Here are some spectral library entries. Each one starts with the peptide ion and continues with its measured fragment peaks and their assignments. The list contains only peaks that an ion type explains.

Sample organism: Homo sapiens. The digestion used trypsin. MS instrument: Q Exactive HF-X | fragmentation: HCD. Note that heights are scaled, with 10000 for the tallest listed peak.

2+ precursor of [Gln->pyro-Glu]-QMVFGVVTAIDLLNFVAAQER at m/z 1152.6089
-----
- 175.119, 1296 (y1)
- 200.104, 112 (int(AQ))
- 201.123, 474 (int(VT))
- 205.098, 360 (int(FG))
- 228.136, 139 (int(LN))
- 287.136, 144 (y2-NH3)
- 300.155, 146 (int(AID))
- 304.164, 2152 (y2)
- 314.154, 399 (a3)
- 342.148, 2078 (b3)
- 357.213, 194 (int(GVVT))
- 401.201, 132 (int(TAID))
- 403.233, 261 (int(VFGV))
- 432.220, 1310 (y3)
- 461.221, 939 (a4)
- 489.216, 3757 (b4)
- 503.256, 2527 (y4)
- 518.242, 794 (a5)
- 546.238, 10000 (b5)
- 574.295, 3562 (y5)
- 617.313, 2620 (a6)
- 645.307, 7285 (b6)
- 673.364, 1414 (y6)
- 716.379, 183 (a7)
- 744.374, 2275 (b7)
- 820.431, 1243 (y7)
- 827.411, 1315 (b8-H2O)
- 845.418, 722 (b8)
- 888.465, 167 (a9)
- 898.447, 2059 (b9-H2O)
- 916.464, 352 (b9)
- 934.475, 3926 (y8)
- 1029.541, 505 (b10)
- 1047.558, 1907 (y9)
- 1160.641, 1808 (y10)
- 1257.644, 205 (b12)
- 1258.642, 305 (y11-NH3)
- 1275.666, 4072 (y11)
- 1371.721, 277 (y12-NH3)
- 1388.752, 3518 (y12)
- 1459.783, 2201 (y13)
- 1543.812, 276 (y14-NH3)
- 1560.839, 4172 (y14)
- 1631.839, 222 (b15)
- 1659.908, 3196 (y15)
-----
Probability correct: 99%

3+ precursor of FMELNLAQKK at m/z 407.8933
-----
- 86.097, 2083 (imm L/I)
- 87.056, 247 (imm N)
- 102.056, 149 (imm E)
- 104.053, 427 (imm M)
- 120.081, 10000 (imm F)
- 129.102, 671 (y1-H2O)
- 130.086, 168 (y1-NH3)
- 147.113, 356 (y1)
- 157.134, 194 (int(LA-CO))
- 185.129, 151 (int(LA))
- 200.103, 113 (int(AQ))
- 200.140, 181 (int(LN-CO))
- 228.134, 178 (int(LN))
- 233.095, 380 (int(ME-CO))
- 251.121, 872 (a2)
- 261.090, 465 (int(ME))
- 275.206, 257 (y2)
- 279.117, 164 (b2)
- 299.170, 191 (int(NLA))
- 385.255, 210 (y3-H2O)
- 386.243, 153 (y3-NH3)
- 403.267, 168 (y3)
- 463.278, 310 (y8-H2O++)
- 472.285, 194 (y8++)
- 474.303, 604 (y4)
- 537.803, 227 (y9++)
- 587.390, 218 (y5)
- 701.431, 348 (y6)
- 814.520, 243 (y7)
- 943.563, 122 (y8)
-----
Probability correct: 99%

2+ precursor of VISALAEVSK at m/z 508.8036
-----
- 72.081, 2771 (imm V)
- 84.045, 1313 (imm E-H2O)
- 84.081, 643 (imm K-NH3)
- 86.097, 10000 (imm L/I)
- 102.055, 1766 (imm E)
- 129.102, 1020 (y1-H2O)
- 130.087, 173 (y1-NH3)
- 147.113, 316 (y1)
- 185.165, 2937 (a2)
- 213.160, 825 (b2)
- 234.144, 206 (y2)
- 333.213, 240 (y3)
- 533.290, 316 (y5)
- 646.371, 270 (y6)
- 717.411, 178 (y7)
- 804.445, 1373 (y8)
-----
Probability correct: 99%